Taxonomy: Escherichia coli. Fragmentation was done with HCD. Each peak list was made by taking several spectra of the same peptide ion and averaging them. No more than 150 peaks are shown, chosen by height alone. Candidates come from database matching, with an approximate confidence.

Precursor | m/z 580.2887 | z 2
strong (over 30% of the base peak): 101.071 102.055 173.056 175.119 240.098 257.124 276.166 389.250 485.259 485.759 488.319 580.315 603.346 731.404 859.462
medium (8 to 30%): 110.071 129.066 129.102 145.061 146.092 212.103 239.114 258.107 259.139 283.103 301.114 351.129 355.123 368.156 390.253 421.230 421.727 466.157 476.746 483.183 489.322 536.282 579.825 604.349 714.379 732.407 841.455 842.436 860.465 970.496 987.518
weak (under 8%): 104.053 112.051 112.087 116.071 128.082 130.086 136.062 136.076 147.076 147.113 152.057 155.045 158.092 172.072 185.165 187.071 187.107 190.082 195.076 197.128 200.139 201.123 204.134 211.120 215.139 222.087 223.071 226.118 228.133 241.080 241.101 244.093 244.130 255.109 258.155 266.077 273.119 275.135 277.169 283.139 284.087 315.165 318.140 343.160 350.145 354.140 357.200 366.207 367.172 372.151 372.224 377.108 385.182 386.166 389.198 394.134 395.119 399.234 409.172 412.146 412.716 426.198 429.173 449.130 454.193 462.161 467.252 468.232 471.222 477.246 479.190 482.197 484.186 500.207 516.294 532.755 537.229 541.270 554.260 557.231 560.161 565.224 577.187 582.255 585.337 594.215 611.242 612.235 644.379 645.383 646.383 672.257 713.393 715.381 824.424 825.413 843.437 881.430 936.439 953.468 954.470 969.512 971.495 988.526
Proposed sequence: [Carbamyl]-EQQQDVITR
Reliability: confident
Next best: none found
Elemental formula: C46H78N16O19
Monoisotopic mass: 1158.5629 Da
Bond coverage: 8 of 8
Peak identities:
175.119  y1
276.166  y2
389.250  y3
488.319  y4
603.346  y5
731.404  y6
366.207  y6++
859.462  y7
987.518  y8
173.056  b1
301.114  b2
429.173  b3
557.231  b4
672.257  b5
158.092  y1-NH3
258.155  y2-H2O
259.139  y2-NH3
372.224  y3-NH3
585.337  y5-H2O
713.393  y6-H2O
714.379  y6-NH3
357.200  y6-H2O++
841.455  y7-H2O
842.436  y7-NH3
421.230  y7-H2O++
969.512  y8-H2O
970.496  y8-NH3
485.259  y8-H2O++
283.103  b2-H2O
284.087  b2-NH3
412.146  b3-NH3
145.061  a1
273.119  a2
197.128  int. IT-H2O
215.139  int. IT
244.093  int. QD
257.124  int. QQ
343.160  int. QDV
372.151  int. QQD
385.182  int. QQQ
471.222  int. QQDV
500.207  int. QQQD
101.071  immonium Q
102.055  immonium E
112.087  immonium R-NH3
277.169  y2 isotope
390.253  y3 isotope
421.727  y7-H2O++ isotope
485.759  y8-H2O++ isotope
489.322  y4 isotope
604.349  y5 isotope
715.381  y6-NH3 isotope
732.407  y6 isotope
843.437  y7-NH3 isotope
860.465  y7 isotope
971.495  y8-NH3 isotope
988.526  y8 isotope